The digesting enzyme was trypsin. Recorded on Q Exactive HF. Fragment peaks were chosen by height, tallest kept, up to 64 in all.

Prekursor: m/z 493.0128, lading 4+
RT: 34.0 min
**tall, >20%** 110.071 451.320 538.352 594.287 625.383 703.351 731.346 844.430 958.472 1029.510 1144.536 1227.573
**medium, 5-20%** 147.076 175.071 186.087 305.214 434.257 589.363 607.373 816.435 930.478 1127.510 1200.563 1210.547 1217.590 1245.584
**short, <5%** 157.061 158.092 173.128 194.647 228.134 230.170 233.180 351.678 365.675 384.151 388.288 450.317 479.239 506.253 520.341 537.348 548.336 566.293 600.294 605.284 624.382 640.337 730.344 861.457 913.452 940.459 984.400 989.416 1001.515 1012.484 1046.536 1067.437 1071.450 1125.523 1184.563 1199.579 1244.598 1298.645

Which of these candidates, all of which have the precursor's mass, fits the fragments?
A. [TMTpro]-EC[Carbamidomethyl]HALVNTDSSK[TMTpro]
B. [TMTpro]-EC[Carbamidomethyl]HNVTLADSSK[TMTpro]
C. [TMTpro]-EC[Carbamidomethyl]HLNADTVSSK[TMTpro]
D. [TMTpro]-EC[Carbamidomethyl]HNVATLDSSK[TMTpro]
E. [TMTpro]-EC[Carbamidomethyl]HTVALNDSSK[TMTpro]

C, which is [TMTpro]-EC[Carbamidomethyl]HLNADTVSSK[TMTpro]. The b and y ions that match come to 6 for A, 6 for B, 11 for C, 6 for D and 6 for E.

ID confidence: 99%
Peak labels: 110.071 -> Imm-H; 147.076 -> internal SS-CO; 157.061 -> internal SS-H2O; 158.092 -> internal NA-CO; 175.071 -> internal SS; 186.087 -> internal NA; 228.134 -> internal LN; 305.214 -> whole tag; 434.257 -> b1; 451.320 -> y1; 506.253 -> b6-H2O++; 520.341 -> y2-H2O; 538.352 -> y2; 566.293 -> a2; 594.287 -> b2; 607.373 -> y3-H2O; 625.383 -> y3; 703.351 -> a3; 731.346 -> b3; 816.435 -> a4; 844.430 -> b4; 930.478 -> a5; 940.459 -> b5-H2O; 958.472 -> b5; 1001.515 -> a6; 1012.484 -> b6-NH3; 1029.510 -> b6; 1127.510 -> b7-NH3; 1144.536 -> b7; 1217.590 -> a8; 1227.573 -> b8-H2O; 1245.584 -> b8